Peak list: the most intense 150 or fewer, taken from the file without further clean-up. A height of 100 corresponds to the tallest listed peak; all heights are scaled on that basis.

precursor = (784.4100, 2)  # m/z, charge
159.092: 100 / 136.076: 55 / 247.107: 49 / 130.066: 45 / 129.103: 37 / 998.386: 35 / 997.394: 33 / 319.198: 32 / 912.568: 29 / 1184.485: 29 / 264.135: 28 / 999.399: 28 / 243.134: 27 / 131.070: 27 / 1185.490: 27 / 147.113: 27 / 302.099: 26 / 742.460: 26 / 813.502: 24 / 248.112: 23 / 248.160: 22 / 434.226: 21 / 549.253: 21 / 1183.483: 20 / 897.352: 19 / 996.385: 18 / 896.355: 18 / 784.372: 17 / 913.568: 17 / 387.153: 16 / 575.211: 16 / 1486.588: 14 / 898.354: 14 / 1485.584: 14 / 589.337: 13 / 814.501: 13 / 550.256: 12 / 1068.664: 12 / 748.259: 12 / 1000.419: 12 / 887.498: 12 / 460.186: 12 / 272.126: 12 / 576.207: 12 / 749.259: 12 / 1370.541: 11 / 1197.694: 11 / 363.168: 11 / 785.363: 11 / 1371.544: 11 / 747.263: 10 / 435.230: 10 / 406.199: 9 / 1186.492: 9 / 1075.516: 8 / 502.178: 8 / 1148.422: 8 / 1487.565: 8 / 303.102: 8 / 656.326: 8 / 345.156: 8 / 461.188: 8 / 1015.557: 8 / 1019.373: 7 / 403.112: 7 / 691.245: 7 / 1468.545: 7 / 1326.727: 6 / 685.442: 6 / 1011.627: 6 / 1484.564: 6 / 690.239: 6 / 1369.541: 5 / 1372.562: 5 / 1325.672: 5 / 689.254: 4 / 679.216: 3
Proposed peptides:
1. LEYFQNALGNVATK (prob. 99%)
Elemental formula: C71H110N18O22
Calculated mass: 1566.8042 Da
Precursor error: +0.8 ppm
Intensity explained: 18%
Backbone bonds with an ion: 8 of 13
Species: Plasmodium falciparum
Order not shown by the fragments: L1-E2, N6-L8, G9-V11
Ions assigned: 136.08 [Imm-Y]; 129.10 [y1-H2O]; 319.20 [y3]; 243.13 [b2]; 147.11 [y1]; 248.16 [y2]; 589.34 [y6]; 887.50 [y9]; 406.20 [b3]; 1015.56 [y10]

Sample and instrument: Material from Plasmodium falciparum 3D7 was analysed. Sample conditions: strain: 3D7. Proteins were proteolysed with trypsin. For these measurements the instrument was Q Exactive HF-X and fragmentation was done by HCD.